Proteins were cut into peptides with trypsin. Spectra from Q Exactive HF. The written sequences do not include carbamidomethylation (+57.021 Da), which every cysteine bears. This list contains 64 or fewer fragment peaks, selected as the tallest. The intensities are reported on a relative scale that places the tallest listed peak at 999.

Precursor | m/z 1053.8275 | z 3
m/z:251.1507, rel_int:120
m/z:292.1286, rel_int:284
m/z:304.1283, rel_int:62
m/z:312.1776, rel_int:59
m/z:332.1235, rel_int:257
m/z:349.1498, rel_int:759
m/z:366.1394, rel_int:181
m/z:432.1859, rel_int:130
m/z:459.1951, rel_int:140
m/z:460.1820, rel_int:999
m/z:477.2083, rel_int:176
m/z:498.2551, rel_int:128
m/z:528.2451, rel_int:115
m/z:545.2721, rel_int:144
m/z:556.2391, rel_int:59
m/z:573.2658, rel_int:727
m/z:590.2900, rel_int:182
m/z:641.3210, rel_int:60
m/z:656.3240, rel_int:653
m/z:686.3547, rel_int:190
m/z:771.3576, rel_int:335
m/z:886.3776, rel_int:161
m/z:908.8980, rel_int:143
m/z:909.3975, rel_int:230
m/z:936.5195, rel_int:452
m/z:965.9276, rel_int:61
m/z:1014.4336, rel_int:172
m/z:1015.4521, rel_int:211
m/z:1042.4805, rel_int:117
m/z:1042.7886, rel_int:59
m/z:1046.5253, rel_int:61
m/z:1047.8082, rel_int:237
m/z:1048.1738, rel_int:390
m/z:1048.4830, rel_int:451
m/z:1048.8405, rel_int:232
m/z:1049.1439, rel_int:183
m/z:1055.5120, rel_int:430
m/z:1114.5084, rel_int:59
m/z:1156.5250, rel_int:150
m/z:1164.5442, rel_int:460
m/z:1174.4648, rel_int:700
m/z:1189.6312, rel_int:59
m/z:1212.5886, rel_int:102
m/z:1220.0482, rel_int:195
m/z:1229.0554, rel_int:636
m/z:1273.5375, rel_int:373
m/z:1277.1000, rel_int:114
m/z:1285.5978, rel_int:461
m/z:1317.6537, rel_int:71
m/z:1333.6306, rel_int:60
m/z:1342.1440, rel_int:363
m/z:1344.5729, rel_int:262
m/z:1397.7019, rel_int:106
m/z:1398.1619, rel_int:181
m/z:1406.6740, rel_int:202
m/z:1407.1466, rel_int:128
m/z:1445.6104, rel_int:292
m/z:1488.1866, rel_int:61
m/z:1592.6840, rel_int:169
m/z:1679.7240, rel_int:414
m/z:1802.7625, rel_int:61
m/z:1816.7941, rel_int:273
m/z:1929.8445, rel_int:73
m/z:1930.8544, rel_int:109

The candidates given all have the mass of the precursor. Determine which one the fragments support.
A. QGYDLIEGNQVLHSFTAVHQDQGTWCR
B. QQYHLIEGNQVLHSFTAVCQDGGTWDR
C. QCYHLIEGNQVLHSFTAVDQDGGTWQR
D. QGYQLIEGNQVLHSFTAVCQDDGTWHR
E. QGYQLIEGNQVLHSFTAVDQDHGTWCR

(D)

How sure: 0.99
Matched peaks: 312.1776 y2, 498.2551 y3, 656.3240 y5, 771.3576 y6, 886.3776 y7, 1014.4336 y8, 1174.4648 y9, 1273.5375 y10, 1344.5729 y11, 1445.6104 y12, 1592.6840 y13, 1679.7240 y14, 1816.7941 y15, 908.8980 y15 2+, 1929.8445 y16, 1164.5442 y20 2+, 1229.0554 y21 2+, 1285.5978 y22 2+, 1342.1440 y23 2+, 349.1498 b3, 477.2083 b4, 590.2900 b5, 1220.0482 y21-H2O 2+, 1277.1000 y22-NH3 2+, 1333.6306 y23-NH3 2+, 332.1235 b3-NH3, 459.1951 b4-H2O, 460.1820 b4-NH3, 573.2658 b5-NH3, 686.3547 b6-NH3, 1114.5084 b10-NH3, 1212.5886 b11-H2O, 1047.8082 parent-H2O 3+, 251.1507 int. LH, 292.1286 int. YQ, 909.3975 y15 2+ isotope, 1930.8544 y16 isotope